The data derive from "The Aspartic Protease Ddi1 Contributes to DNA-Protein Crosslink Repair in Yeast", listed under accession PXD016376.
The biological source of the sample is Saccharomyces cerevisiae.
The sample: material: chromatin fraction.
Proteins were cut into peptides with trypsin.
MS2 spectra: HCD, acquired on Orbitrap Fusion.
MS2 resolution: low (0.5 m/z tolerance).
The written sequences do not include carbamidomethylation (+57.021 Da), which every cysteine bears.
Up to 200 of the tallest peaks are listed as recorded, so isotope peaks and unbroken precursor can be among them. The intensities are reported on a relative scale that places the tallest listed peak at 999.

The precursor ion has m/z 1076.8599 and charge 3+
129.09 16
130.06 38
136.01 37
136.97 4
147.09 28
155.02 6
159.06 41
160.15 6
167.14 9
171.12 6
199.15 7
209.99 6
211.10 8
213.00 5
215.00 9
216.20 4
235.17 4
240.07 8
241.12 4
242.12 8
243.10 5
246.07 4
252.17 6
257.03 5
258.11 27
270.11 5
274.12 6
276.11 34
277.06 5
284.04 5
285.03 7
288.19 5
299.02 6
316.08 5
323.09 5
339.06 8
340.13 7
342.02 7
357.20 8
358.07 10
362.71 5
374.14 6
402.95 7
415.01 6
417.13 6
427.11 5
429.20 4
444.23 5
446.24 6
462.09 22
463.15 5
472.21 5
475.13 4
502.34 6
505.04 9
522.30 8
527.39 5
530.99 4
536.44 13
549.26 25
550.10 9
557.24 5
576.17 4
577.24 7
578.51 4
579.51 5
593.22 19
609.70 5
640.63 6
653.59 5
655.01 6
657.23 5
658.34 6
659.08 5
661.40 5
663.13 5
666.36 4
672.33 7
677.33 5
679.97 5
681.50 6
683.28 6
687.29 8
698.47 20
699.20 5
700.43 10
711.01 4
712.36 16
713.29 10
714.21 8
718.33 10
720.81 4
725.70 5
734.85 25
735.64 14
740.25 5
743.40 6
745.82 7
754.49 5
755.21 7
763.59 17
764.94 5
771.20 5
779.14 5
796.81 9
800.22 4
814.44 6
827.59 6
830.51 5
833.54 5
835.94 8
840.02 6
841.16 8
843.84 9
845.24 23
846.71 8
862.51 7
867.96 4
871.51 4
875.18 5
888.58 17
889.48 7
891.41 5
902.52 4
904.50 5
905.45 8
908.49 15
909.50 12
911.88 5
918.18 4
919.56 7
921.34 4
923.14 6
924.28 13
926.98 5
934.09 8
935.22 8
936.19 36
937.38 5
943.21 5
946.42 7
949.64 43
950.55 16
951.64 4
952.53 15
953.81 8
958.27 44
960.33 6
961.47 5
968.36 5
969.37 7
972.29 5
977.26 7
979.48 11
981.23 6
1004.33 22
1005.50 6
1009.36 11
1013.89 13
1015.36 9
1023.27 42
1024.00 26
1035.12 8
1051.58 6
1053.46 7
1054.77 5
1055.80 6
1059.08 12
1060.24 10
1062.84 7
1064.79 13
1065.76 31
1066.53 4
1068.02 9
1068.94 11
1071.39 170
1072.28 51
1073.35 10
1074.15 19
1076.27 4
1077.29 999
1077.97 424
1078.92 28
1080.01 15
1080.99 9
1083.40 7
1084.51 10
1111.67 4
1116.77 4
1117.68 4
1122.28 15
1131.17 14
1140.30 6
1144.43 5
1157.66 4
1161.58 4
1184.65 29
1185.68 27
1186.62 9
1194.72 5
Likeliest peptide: ELDLARPIYLPTASYGHFTNQEYSWEK
Conf.: high
Other possibilities: none in contention
Elemental formula: C149H214N36O45
Theoretical neutral mass: 3227.5564 Da
Mass error: +0.5 ppm
Matched intensity: 13%
Bonds covered: 13 of 26
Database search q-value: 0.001
From protein: S-adenosylmethionine synthase 2 (SAM2, P19358)
Measured neutral mass: 3227.558 Da
Stretches of unproven order: E1-R6, P7-I8, Y9-A13, F18-N20, Q21-E22
Fragment annotation: b17 2+ 949.64 | immonium W 159.06 | y1-NH3 130.06 | immonium Y 136.01 | y2 276.11 | y1 147.09 | y2-H2O 258.11 | y11 2+ 734.85 | y4 549.26 | y13 2+ 845.24 | y3 462.09 | b6 698.47 | y14 2+ 888.58 | y12 2+ 763.59 | y5 712.36 | y1-H2O 129.09 | b8 908.49 | y4 isotope 550.10 | y7 969.37 | y3 isotope 463.15